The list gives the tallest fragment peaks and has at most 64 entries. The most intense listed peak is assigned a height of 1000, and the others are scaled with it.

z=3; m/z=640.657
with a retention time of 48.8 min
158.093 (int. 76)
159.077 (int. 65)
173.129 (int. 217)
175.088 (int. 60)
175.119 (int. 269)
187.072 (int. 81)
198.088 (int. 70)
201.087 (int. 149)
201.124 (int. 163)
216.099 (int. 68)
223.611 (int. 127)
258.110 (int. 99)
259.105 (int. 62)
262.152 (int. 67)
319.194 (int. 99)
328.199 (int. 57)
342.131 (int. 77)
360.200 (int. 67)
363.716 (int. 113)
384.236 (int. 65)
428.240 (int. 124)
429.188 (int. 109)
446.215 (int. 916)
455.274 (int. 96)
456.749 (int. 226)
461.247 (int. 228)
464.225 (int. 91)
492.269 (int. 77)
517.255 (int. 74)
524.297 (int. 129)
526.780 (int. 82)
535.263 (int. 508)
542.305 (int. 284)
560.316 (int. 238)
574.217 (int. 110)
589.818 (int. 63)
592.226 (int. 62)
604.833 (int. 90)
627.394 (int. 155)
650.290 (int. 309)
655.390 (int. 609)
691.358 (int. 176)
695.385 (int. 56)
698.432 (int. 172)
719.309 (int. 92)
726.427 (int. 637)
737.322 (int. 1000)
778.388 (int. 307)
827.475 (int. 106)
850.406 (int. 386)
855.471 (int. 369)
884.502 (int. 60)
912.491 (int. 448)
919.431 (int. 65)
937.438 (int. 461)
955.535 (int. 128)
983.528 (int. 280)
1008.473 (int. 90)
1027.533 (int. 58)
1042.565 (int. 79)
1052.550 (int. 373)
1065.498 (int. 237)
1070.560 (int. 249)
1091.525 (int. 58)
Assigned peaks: 175.12 y1 +R; 262.15 y2 +S; 464.23 y3 +W(ox); 535.26 y4 +A; 650.29 y5 +D; 737.32 y6 +S; 850.41 y7 +L; 937.44 y8 +S; 1008.47 y9 +A; 1065.50 y10 +G; 384.24 b3 +RVQ; 455.27 b4 +A; 542.31 b5 +S; 655.39 b6 +L; 328.20 b6^2+; 726.43 b7 +A; 363.72 b7^2+; 855.47 b8 +E; 428.24 b8^2+; 912.49 b9 +G; 456.75 b9^2+; 983.53 b10 +A; 492.27 b10^2+; 1070.56 b11 +S; 158.09 y1-17; 446.22 y3-18; 223.61 y3-18^2+; 517.26 y4-18; 719.31 y6-18; 919.43 y8-18; 524.30 b5-18; 319.19 b6-18^2+; 1052.55 b11-18; 526.78 b11-18^2+; 627.39 a6; 698.43 a7; 827.48 a8; 884.50 a9; 955.54 a10; 1042.57 a11; 159.08 int AS; 173.13 int SL-28; 187.07 int EG; 198.09 int GAS-18; 201.09 int AE; 201.12 int SL; 216.10 int GAS; 258.11 int AEG
Sequence: RVQASLAEGASLSDAW(ox)SR
Match probability: 0.90
Modifications: oxidation on W16 | Calculated monoisotopic mass: 1918.9497 Da | Intensity explained: 85% | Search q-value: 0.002 | Source protein: Photosystem II CP47 reaction center protein (psbB, P37255) | Organism: Chlamydomonas reinhardtii | Neutral mass: 1918.949 Da | Residues the ladder does not order: R1-Q3

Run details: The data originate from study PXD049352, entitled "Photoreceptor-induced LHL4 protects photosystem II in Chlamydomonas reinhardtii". Origin (species): Chlamydomonas reinhardtii. Mildly lysed cells crosslinked with DMTMM, thylakoids purified and separated by BN-PAGE; LHL4 bands excised, re-crosslinked, in-gel digested; 180 min LC gradient, Orbitrap Exploris 480, stepped HCD, charge 3-8. The digestion used trypsin. MS/MS acquired on Orbitrap Exploris 480.